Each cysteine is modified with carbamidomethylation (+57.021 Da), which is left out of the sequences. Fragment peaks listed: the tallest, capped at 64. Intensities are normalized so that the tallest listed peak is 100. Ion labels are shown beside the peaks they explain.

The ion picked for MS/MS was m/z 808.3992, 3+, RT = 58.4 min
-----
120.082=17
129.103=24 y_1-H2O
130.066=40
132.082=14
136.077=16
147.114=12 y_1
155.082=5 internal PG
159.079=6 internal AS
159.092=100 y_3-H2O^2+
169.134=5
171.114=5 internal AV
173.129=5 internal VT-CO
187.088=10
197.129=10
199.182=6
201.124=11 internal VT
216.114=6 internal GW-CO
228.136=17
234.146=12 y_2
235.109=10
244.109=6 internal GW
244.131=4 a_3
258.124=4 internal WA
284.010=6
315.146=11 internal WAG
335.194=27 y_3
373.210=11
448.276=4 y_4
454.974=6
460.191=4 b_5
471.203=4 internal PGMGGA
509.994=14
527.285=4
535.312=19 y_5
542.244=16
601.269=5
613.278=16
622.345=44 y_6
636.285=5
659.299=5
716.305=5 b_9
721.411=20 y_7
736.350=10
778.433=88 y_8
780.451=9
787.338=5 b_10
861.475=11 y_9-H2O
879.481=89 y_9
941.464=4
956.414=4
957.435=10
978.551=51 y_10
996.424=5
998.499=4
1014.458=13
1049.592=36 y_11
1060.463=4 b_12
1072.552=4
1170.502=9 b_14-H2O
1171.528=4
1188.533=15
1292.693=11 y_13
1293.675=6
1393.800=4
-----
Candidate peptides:
1) SSPGMGGAAASWAGWAVTGVSSLTSK (prob. 99%)
Theoretical neutral mass: 2422.1587 Da; Intensity explained: 66%; Bonds covered: 16 of 25; Precursor neutral mass: 2422.176 Da; Order taken from the database: S1-M5, G6-A9, S11-W12, G14-W15

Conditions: This sample is of Homo sapiens origin. Fragmented by HCD.